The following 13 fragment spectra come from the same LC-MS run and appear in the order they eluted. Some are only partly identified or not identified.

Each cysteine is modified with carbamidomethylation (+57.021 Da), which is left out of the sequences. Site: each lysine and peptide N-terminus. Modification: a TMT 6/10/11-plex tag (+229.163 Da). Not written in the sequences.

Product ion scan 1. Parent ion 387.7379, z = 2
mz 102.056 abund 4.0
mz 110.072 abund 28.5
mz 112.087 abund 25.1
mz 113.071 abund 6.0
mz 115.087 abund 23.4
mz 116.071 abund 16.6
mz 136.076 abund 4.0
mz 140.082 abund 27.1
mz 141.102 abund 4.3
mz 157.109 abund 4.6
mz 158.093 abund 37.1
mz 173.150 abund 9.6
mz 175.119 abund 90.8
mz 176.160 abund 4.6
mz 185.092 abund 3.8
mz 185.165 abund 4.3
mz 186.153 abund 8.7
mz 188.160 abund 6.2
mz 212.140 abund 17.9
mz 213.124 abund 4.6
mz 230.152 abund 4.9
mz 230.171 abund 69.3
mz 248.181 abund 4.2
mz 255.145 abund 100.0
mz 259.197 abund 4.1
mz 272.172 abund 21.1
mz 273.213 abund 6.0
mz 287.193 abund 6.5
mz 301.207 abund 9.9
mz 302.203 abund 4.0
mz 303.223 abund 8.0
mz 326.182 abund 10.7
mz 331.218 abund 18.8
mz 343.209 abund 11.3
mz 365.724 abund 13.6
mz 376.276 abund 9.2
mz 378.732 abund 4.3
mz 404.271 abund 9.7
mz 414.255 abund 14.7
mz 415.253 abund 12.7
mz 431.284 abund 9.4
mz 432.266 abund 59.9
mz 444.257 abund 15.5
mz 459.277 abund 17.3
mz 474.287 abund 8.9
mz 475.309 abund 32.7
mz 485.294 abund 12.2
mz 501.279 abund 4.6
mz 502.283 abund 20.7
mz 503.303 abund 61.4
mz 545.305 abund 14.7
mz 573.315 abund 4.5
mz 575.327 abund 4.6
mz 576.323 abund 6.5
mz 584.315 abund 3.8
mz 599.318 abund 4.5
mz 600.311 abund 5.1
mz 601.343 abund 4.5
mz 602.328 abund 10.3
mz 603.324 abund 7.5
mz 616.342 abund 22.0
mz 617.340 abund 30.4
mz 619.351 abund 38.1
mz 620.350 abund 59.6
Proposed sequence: unassigned

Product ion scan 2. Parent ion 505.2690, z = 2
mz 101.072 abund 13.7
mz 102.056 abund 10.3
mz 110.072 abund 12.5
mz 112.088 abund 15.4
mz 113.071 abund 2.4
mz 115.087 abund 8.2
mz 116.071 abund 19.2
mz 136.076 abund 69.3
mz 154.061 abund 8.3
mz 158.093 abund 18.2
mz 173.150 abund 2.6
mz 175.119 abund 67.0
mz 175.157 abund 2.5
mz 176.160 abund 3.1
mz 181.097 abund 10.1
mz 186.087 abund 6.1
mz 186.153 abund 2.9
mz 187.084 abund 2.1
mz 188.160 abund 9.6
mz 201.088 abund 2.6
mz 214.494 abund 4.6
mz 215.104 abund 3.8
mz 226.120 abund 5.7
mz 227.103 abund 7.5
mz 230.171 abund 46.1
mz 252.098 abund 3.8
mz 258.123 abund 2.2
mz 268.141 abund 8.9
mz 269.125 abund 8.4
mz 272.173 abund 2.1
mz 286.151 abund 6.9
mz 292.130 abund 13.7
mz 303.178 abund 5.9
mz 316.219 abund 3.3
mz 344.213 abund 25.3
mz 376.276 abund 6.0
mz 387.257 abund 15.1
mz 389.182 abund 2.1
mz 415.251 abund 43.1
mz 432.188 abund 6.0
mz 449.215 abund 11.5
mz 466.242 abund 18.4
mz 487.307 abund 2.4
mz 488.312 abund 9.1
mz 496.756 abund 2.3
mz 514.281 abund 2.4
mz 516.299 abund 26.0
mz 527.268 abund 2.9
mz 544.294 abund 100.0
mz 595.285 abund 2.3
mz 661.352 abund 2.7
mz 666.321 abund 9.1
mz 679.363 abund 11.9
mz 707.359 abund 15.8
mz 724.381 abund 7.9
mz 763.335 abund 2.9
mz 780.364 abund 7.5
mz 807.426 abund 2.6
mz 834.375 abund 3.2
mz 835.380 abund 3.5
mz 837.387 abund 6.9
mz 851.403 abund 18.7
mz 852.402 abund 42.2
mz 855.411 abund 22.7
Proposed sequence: no confident match

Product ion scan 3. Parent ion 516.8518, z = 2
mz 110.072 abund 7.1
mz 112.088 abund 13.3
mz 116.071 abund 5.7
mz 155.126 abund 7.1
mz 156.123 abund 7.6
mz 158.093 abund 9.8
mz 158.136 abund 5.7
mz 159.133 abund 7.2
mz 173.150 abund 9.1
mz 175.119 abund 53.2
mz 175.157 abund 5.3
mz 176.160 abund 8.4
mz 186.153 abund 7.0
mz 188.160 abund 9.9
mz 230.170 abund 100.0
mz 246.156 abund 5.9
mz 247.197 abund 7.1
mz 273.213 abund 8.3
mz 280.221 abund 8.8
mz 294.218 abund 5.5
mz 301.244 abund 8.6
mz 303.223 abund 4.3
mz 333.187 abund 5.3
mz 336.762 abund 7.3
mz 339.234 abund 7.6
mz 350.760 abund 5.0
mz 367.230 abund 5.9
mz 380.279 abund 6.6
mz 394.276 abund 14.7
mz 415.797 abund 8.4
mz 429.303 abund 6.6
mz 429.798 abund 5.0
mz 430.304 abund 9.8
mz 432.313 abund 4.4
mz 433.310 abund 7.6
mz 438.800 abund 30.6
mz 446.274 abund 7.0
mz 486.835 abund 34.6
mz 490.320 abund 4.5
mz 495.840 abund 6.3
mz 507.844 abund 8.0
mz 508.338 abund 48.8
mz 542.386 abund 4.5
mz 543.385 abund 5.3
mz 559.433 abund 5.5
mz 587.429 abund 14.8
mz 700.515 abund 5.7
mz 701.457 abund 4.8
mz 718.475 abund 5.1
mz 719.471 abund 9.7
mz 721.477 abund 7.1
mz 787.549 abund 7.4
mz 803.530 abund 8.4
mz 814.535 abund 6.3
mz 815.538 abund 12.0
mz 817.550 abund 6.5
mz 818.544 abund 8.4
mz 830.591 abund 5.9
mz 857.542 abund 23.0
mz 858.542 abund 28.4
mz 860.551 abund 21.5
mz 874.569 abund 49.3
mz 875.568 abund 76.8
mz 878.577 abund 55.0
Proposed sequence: unknown

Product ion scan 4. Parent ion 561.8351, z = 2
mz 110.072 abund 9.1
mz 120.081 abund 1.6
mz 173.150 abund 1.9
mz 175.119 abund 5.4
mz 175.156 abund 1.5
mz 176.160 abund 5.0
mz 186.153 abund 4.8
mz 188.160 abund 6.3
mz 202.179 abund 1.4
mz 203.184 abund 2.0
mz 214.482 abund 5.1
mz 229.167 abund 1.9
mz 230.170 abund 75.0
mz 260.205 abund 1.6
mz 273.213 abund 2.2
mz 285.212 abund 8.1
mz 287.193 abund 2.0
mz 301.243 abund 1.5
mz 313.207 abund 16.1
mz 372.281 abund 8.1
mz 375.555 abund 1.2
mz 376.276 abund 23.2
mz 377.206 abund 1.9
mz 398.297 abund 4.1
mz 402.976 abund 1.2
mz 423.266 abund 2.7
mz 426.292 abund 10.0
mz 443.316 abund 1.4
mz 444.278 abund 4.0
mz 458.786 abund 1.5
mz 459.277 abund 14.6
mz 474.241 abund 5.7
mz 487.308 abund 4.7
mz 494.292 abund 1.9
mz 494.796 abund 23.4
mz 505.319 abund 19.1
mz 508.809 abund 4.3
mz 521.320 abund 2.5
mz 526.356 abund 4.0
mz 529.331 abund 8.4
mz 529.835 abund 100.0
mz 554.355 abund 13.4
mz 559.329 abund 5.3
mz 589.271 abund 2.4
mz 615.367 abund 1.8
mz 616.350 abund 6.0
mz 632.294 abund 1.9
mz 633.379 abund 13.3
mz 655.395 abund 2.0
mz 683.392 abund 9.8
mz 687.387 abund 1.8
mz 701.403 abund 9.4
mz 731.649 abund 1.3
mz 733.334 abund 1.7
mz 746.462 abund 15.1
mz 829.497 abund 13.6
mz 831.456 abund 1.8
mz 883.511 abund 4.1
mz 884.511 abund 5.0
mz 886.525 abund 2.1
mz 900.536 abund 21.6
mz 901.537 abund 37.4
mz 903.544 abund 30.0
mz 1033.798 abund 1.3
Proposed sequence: unknown

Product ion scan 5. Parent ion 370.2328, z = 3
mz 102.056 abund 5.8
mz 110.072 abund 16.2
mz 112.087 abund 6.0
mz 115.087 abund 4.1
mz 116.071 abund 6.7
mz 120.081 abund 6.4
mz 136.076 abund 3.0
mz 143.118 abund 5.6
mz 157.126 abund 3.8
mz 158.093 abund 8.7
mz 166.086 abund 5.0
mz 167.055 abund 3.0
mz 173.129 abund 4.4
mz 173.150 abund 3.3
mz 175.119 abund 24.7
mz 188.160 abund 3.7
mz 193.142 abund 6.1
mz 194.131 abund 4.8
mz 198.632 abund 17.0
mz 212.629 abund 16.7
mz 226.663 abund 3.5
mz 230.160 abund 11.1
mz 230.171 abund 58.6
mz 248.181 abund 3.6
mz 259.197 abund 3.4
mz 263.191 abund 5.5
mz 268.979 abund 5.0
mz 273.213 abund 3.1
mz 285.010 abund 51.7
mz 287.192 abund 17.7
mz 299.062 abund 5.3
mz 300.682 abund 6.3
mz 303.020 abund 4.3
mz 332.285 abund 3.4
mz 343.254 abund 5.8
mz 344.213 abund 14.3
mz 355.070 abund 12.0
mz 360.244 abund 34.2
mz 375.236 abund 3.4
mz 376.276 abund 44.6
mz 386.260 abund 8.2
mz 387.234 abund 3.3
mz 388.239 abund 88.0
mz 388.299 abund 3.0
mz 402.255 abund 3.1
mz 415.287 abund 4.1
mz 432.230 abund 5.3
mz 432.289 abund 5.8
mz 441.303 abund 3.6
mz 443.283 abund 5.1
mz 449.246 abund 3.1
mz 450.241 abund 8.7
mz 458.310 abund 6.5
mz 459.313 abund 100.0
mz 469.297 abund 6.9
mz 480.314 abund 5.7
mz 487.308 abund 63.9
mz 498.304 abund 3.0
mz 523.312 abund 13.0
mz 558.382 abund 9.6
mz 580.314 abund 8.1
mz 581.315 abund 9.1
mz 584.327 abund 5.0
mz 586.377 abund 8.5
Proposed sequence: no confident match

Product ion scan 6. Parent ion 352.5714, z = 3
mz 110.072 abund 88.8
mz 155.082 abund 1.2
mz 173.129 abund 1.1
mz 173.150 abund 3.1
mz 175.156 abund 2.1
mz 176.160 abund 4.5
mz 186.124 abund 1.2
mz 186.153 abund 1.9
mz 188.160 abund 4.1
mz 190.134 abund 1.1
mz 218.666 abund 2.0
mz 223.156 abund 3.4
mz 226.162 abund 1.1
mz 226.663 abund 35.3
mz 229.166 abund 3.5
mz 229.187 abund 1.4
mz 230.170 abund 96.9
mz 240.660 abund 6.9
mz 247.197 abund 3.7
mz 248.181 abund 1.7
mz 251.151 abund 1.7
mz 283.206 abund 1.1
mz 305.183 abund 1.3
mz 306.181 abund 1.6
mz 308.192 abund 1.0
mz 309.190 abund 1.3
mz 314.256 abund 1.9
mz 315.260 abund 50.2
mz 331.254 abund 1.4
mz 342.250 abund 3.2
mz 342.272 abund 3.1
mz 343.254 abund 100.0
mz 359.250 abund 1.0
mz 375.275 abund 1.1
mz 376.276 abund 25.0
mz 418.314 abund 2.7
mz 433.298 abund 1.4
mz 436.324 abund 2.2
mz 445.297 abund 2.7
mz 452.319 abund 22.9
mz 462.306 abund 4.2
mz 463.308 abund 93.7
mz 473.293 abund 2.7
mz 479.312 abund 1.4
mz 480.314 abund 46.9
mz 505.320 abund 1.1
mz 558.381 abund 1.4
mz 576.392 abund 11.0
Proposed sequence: no confident match

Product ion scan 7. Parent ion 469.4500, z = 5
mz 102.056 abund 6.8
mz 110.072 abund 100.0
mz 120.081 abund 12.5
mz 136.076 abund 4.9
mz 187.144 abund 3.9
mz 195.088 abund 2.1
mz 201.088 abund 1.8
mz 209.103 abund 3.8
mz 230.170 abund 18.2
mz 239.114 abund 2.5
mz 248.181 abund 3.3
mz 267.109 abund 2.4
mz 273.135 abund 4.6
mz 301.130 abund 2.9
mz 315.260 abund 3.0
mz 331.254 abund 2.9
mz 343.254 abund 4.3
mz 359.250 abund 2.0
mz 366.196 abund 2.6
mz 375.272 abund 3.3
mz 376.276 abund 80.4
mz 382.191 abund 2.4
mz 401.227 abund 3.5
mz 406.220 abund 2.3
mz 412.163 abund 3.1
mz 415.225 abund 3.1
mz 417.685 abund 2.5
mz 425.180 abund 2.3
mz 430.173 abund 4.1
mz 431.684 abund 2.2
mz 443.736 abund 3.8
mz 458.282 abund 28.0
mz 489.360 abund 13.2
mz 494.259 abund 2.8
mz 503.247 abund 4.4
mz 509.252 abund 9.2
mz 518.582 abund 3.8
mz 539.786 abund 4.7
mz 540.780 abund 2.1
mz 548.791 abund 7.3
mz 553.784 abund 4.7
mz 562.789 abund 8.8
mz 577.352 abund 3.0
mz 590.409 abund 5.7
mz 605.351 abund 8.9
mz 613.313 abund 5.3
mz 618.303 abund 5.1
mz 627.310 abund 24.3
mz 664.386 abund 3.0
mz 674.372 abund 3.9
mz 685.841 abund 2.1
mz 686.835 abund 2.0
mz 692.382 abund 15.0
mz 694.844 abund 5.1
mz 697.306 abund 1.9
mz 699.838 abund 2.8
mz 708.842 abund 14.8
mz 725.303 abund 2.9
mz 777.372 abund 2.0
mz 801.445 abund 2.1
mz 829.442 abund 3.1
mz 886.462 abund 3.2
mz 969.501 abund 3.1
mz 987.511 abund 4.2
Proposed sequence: unknown

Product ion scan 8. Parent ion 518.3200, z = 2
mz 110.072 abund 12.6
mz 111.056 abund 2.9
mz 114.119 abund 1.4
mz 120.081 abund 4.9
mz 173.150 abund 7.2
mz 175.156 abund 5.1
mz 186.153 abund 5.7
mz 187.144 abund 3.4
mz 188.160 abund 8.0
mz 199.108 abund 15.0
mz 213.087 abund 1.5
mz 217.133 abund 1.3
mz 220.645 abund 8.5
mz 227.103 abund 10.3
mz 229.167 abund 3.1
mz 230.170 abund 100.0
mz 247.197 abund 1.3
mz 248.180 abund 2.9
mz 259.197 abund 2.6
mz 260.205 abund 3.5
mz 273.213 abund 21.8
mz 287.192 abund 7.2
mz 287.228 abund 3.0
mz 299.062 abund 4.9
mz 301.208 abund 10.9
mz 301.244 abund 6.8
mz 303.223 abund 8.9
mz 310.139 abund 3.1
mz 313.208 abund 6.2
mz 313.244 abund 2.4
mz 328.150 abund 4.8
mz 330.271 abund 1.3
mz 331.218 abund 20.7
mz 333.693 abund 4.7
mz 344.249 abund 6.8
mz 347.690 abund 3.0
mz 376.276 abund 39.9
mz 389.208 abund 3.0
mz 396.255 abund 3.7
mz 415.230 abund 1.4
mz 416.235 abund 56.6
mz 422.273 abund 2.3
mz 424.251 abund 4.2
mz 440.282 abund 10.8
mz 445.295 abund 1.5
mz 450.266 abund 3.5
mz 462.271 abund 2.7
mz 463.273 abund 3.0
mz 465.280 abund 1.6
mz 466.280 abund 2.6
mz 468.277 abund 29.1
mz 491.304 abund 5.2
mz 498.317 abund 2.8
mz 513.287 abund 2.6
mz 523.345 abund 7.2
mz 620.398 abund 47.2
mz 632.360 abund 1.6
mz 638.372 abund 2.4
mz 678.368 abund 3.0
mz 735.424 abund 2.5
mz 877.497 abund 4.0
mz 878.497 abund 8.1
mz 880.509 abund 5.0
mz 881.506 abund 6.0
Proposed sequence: unidentified

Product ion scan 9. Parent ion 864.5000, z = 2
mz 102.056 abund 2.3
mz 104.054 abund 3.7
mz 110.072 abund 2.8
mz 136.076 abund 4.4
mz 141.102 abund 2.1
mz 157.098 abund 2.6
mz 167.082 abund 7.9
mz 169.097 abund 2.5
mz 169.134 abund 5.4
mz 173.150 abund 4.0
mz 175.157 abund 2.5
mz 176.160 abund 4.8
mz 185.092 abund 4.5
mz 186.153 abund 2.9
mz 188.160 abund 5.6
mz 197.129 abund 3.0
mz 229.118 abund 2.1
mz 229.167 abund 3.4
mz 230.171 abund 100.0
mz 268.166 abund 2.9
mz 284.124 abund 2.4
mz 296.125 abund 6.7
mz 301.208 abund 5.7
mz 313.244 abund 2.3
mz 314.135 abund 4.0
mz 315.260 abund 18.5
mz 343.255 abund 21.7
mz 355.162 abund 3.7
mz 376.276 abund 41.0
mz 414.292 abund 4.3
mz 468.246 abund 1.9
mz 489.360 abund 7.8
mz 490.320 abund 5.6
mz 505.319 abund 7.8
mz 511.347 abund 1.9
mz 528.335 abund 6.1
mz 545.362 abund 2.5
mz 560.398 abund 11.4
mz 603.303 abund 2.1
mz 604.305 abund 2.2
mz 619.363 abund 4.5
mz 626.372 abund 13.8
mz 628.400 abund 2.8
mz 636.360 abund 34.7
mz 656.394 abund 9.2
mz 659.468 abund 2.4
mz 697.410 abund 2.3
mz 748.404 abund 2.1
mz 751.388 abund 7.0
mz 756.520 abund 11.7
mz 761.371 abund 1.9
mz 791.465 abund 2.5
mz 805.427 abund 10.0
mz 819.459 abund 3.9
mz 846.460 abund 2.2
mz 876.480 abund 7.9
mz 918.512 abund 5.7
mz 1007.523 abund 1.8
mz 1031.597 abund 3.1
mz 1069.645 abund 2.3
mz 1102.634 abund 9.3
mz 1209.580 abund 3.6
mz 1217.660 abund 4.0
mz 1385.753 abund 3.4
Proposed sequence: none found
Seems to contain ions of: ALNQYGMSDPSEPSEPVALK [z=3] - y1+ 376.28, b2+ 414.29, y2+ 489.36, b3+ 528.34, y3+ 560.40, b4+ 656.39, y4+ 659.47, y5+ 756.52, b5+ 819.46, b6+ 876.48, b7+ 1007.52, y8+ 1069.65, b9+ 1209.58

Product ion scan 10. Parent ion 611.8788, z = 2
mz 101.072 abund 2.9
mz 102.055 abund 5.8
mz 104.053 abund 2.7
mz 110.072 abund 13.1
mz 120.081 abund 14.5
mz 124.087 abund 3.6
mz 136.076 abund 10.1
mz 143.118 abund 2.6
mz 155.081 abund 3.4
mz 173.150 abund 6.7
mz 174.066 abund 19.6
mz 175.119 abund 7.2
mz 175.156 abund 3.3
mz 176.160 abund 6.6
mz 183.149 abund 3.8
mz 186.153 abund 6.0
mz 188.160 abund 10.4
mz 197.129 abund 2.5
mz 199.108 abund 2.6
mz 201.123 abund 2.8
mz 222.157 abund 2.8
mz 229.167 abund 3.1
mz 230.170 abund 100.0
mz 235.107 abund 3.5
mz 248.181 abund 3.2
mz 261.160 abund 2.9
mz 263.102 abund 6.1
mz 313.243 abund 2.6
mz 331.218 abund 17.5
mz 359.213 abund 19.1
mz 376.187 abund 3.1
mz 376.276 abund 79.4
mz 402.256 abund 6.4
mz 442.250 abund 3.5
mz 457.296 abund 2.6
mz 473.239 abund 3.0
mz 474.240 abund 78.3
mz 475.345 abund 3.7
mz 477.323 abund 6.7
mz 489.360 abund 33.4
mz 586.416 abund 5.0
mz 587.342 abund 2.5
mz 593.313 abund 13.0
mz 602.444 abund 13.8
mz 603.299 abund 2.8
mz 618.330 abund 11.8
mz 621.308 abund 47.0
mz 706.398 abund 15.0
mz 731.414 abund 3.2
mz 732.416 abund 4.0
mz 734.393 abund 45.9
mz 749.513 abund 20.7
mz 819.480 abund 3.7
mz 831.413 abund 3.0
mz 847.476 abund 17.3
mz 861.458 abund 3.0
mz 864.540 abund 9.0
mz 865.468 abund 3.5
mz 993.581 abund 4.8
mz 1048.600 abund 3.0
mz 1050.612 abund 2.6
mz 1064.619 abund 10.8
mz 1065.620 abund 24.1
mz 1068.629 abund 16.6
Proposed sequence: no reliable match

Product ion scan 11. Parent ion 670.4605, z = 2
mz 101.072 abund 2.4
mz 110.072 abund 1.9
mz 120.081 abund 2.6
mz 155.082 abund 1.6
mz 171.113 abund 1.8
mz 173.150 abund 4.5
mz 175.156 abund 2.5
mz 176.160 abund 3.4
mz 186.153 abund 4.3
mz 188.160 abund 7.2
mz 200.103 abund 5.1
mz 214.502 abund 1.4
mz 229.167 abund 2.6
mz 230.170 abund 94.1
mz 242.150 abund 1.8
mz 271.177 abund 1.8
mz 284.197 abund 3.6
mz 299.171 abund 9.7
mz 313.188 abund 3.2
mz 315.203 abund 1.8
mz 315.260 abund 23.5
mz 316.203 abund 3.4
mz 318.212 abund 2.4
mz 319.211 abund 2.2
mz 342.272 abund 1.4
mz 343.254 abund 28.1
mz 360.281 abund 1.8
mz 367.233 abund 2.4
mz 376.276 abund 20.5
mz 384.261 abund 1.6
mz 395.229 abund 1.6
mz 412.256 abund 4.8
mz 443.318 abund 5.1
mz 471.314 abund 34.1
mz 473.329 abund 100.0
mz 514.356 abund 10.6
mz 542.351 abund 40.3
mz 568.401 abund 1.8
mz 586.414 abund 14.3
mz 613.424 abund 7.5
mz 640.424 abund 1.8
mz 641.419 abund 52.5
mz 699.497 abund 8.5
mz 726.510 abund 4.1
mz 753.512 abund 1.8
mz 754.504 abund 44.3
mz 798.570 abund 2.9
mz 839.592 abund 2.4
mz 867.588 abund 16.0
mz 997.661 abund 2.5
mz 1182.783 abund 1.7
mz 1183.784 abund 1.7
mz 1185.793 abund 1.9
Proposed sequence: no reliable match

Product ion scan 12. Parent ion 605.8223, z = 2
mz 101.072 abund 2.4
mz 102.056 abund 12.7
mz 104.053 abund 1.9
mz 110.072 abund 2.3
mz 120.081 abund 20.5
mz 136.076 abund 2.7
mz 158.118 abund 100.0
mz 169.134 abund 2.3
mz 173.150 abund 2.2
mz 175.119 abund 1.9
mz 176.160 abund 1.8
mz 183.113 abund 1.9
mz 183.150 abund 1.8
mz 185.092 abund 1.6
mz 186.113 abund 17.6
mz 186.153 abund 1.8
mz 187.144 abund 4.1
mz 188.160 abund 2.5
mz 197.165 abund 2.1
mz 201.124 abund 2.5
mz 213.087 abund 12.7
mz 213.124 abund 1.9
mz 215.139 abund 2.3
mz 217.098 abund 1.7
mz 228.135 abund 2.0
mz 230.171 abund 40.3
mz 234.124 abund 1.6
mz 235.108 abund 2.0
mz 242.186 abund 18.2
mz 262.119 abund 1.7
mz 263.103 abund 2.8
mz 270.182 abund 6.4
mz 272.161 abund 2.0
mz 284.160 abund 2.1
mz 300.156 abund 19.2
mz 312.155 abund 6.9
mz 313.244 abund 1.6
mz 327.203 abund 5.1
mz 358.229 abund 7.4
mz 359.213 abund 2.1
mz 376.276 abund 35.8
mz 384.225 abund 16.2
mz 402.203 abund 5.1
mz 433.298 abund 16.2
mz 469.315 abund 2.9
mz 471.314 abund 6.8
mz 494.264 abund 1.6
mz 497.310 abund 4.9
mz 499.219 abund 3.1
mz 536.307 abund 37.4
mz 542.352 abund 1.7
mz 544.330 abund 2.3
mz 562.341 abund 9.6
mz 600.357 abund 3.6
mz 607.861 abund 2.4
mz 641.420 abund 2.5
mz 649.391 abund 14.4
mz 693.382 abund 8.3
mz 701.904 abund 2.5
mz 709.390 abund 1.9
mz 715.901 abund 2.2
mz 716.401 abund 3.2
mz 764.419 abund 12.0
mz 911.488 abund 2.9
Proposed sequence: unknown

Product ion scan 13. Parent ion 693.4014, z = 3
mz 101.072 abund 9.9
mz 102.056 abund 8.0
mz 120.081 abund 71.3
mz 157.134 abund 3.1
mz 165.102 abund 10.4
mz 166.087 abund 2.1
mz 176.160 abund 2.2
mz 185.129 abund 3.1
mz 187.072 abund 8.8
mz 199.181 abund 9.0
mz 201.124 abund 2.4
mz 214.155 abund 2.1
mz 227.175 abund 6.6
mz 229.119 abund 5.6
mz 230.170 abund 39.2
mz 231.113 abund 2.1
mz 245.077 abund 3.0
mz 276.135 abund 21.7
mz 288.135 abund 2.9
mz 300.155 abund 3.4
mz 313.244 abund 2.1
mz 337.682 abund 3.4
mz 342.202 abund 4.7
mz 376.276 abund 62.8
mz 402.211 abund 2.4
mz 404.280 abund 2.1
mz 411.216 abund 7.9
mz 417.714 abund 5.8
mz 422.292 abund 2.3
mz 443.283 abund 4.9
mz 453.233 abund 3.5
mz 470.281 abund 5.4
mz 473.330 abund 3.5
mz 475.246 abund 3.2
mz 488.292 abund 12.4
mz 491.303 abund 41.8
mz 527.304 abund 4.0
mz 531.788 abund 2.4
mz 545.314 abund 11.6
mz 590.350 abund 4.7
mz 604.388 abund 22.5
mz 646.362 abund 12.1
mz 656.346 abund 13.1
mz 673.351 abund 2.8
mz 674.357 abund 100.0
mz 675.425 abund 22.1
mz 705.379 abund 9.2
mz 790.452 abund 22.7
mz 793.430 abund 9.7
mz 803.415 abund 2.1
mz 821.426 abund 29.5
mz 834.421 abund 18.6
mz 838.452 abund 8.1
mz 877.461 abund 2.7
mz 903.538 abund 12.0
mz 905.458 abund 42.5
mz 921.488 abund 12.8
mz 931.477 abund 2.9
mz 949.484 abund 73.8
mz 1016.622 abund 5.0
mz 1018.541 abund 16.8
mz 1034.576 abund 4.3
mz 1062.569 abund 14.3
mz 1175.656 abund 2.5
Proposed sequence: unknown

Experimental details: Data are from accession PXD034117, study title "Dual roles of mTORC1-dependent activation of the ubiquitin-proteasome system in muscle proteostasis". Organism of origin: Mus musculus. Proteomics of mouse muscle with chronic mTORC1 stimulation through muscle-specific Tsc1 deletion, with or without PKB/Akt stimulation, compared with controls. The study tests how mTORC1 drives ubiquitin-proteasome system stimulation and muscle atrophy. Sample details: material: skeletal muscle. Protease used: trypsin. For these measurements the instrument was Q Exactive HF.